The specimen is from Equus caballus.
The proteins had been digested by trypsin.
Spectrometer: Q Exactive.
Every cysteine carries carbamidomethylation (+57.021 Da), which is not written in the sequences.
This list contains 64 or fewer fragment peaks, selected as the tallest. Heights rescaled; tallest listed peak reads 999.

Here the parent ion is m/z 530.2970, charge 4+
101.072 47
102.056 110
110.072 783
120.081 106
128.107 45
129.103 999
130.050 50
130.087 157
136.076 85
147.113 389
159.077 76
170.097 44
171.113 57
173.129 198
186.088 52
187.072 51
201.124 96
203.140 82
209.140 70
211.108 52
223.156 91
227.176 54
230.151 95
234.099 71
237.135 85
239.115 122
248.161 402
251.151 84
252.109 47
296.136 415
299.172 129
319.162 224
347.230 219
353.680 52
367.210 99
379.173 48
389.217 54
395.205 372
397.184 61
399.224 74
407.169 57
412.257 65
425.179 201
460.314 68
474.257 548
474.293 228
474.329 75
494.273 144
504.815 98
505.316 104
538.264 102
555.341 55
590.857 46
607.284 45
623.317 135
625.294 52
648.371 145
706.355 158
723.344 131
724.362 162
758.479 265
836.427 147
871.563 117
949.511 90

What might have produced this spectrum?
GTHVVETVDATHIGQLIVTK
Posterior probability: 99%

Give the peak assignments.
101.072	imm(Q)
102.056	imm(E)
110.072	imm(H)
129.103	y1-H2O
130.087	y1-NH3
147.113	y1
159.077	b2
171.113	int(IG)
173.129	int(TV-CO)
186.088	int(GQ)
187.072	int(DA)
201.124	int(TV)
209.140	int(HV-CO)
223.156	int(HI-CO)
227.176	int(LI)
230.151	y2-H2O
237.135	int(HV)
239.115	int(TH)
248.161	y2
251.151	int(HI)
296.136	b3
299.172	int(IGQ)
347.230	y3
353.680	b7-H2O++
367.210	a4
395.205	b4
412.257	int(IGQL)
425.179	int(DATH)
460.314	y4
494.273	b5
504.815	y9++
505.316	y9++ iso1
555.341	y10++
590.857	y11++
623.317	b6
648.371	y12++
706.355	b7-H2O
724.362	b7
758.479	y7
871.563	y8